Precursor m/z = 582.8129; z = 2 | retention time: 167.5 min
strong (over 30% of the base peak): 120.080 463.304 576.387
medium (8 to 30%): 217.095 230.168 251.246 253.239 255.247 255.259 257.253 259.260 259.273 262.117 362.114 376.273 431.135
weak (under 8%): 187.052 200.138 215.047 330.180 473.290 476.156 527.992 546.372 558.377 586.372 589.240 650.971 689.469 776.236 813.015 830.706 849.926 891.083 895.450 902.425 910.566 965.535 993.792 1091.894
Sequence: NC[+57.0215]SNLSLK[+229.1629]
Estimated probability: 0.85
Other candidates: NC[+57.0215]SNLLSK[+229.1629] (0.10)
The order of two neighbouring residues is in doubt.
PTMs: carbamidomethylation on C2 and a TMT 6/10/11-plex tag on K8; Formula: C45[13C]4H86N13[15N]O16S; Monoisotopic mass: 1163.6171 Da; Precursor mass error: -5.1 ppm; Matched intensity: 22%; Taxon: Mytilus galloprovincialis; Neutral mass: 1163.611 Da
Peak annotations for the first candidate: 230.168 cleaved tag | 362.114 b3 | 376.273 y1 | 476.156 b4 | 558.377 y3-H2O | 576.387 y3 | 589.240 b5 | 689.469 y4

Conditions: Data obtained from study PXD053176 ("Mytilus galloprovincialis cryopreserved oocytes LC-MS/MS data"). Sample origin: Mytilus galloprovincialis. Sample details: material: oocytes; multiplexed conditions: seawater control, DMSO 1.5 M, ethylene glycol 1.5 M, each cryoprotectant with flash freezing or monitored slow freezing; fraction: 7. Proteolysis was carried out with trypsin. For these measurements the instrument was LTQ Orbitrap Elite.